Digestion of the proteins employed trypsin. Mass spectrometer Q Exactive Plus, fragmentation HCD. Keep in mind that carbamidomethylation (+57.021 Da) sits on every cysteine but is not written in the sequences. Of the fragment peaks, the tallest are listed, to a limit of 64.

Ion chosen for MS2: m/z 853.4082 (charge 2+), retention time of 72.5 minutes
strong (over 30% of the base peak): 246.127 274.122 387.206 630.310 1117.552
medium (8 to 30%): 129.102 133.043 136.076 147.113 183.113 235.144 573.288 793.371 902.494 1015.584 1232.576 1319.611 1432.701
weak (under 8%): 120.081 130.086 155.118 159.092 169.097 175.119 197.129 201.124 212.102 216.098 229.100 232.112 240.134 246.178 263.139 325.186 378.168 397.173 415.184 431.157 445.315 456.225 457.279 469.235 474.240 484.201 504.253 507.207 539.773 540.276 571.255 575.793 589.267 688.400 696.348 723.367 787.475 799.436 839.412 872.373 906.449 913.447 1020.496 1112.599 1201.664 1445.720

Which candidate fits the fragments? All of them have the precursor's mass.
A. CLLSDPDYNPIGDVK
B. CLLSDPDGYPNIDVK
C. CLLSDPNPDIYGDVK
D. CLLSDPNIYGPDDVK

The answer is D, CLLSDPNIYGPDDVK.

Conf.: 99%
Peaks accounted for:
y1-H2O	129.102
y1-NH3	130.086
a1	133.043
immonium Y	136.076
y1	147.113
int(LS-H2O)	183.113
int(LS)	201.124
int(PN)	212.102
a2	246.127
y2	246.178
b2	274.122
int(PNI)	325.186
b3	387.206
b4-H2O	456.225
b4	474.240
b5-H2O	571.255
y5	573.288
b5	589.267
y6	630.310
y7	793.371
y8	906.449
b8	913.447
y9	1020.496
y10	1117.552
y11	1232.576
y12	1319.611
y13	1432.701